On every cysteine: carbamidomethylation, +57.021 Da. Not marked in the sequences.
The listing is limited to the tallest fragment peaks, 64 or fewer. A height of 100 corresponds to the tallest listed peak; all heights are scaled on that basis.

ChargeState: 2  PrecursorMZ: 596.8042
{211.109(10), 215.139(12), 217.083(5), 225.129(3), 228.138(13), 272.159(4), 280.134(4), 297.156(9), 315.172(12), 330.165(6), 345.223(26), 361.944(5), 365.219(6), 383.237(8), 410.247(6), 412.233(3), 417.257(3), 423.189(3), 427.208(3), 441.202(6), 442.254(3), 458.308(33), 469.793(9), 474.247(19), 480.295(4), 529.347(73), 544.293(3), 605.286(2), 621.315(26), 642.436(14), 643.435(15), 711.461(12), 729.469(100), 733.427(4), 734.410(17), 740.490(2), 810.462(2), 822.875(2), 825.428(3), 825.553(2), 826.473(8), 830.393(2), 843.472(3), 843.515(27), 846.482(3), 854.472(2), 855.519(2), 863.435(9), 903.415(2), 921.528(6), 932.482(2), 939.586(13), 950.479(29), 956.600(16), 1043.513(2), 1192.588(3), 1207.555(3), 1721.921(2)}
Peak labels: 474.247 y4; 621.315 y5; 734.410 y6; 863.435 y7; 950.479 y8; 330.165 b3; 932.482 y8-H2O; 225.129 b2-H2O; 441.202 b4-H2O; 215.139 a2
Potential peptides:
#1 ELSELFGNQR (90%)
Modified residues: none
Chemical formula: C51H81N15O18
Calculated monoisotopic mass: 1191.5884 Da
Explained intensity: 20%
Bond coverage: 5 of 9

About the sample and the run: Sampled organism(s): Xenopus laevis. Sample details: material: chromatin immunoprecipitate from sperm nuclei replicated in egg extract; extract: formaldehyde cross-linked chromatin immunoprecipitation, in-gel tryptic digest. enzyme=trypsin. Spectrometer: TripleTOF 4600.